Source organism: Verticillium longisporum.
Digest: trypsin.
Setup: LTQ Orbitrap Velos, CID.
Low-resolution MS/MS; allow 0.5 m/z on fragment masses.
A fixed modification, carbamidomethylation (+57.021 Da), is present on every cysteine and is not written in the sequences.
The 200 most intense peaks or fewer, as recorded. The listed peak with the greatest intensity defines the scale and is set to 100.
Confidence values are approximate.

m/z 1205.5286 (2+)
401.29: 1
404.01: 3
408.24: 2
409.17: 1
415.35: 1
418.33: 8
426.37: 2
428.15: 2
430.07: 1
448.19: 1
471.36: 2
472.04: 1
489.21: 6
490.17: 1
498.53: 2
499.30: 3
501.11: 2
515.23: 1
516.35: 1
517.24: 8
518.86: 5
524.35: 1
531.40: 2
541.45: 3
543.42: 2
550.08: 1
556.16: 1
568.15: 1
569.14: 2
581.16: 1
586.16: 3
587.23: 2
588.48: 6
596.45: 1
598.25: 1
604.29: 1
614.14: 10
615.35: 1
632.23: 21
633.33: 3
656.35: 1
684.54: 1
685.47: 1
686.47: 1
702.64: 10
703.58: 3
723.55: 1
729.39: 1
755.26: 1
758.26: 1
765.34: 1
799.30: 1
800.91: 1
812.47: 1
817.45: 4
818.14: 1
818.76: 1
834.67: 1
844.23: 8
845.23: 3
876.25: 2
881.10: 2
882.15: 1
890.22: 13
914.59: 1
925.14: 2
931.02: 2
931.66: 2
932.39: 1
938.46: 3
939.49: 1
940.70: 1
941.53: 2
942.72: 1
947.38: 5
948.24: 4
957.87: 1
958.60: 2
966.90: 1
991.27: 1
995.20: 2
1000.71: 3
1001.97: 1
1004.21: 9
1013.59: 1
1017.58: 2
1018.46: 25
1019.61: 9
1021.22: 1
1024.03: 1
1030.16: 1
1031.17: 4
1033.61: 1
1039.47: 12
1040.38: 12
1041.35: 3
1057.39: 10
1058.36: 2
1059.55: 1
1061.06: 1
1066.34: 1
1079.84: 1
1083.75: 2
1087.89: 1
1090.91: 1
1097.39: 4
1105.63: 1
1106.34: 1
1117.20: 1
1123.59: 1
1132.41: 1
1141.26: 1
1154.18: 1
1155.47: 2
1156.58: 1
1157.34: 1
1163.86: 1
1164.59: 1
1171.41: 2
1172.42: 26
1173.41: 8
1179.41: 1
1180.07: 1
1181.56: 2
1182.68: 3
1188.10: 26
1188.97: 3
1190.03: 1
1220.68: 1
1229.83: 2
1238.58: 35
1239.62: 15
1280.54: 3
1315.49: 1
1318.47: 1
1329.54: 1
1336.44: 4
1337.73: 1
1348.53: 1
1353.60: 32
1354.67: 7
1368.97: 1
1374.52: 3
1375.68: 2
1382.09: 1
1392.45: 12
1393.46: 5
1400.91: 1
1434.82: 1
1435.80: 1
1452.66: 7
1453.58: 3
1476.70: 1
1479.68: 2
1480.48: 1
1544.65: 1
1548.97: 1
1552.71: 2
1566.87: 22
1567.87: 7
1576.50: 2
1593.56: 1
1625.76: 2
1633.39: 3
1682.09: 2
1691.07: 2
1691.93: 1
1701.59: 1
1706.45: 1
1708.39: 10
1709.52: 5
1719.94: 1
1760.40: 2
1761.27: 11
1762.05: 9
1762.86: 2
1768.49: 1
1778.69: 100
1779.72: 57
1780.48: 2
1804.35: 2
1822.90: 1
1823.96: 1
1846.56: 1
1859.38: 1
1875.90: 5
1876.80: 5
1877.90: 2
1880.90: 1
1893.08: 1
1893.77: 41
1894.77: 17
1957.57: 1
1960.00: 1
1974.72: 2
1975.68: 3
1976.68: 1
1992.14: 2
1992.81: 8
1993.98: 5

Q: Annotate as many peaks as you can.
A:
418.33  y4
588.48  y6 +GI
702.64  y7 +N
817.45  y8 +D
1018.46  y10 +SN
1238.58  y12 +GY
1353.60  y13 +D
1452.66  y14 +V
1566.87  y15 +N
1778.69  y17 +PD
890.22  y17 2+
1893.77  y18 +D
947.38  y18 2+
1004.21  y19 2+ +I
404.01  b4
517.24  b5 +I
632.23  b6 +D
844.23  b8 +PD
1057.39  b10 +NV
1172.42  b11 +D
1392.45  b13 +GY
1708.39  b16 +SND
1992.81  b19 +NGI
1336.44  y13-NH3
1875.90  y18-H2O
499.30  b5-H2O
614.14  b6-H2O
1040.38  b10-NH3
1155.47  b11-NH3
1374.52  b13-H2O
1975.68  b19-NH3
489.21  a5
1039.47  b10-H2O or y20 2+
633.33  b6 isotope
703.58  y7 isotope
845.23  b8 isotope
1019.61  y10 isotope
1041.35  b10-NH3 isotope
1058.36  b10 isotope
1156.58  b11-NH3 isotope
1173.41  b11 isotope
1239.62  y12 isotope
1354.67  y13 isotope
1375.68  b13-H2O isotope
1393.46  b13 isotope
1453.58  y14 isotope
1567.87  y15 isotope
1709.52  b16 isotope
1779.72  y17 isotope
1894.77  y18 isotope
1976.68  b19-NH3 isotope
1993.98  b19 isotope

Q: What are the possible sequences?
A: GCDAIDPDNVDGYSNDNGIGLTK 0.99

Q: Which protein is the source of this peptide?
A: alpha-galactosidase (BN1708_001584, A0A0G4L416), residues 154 to 176.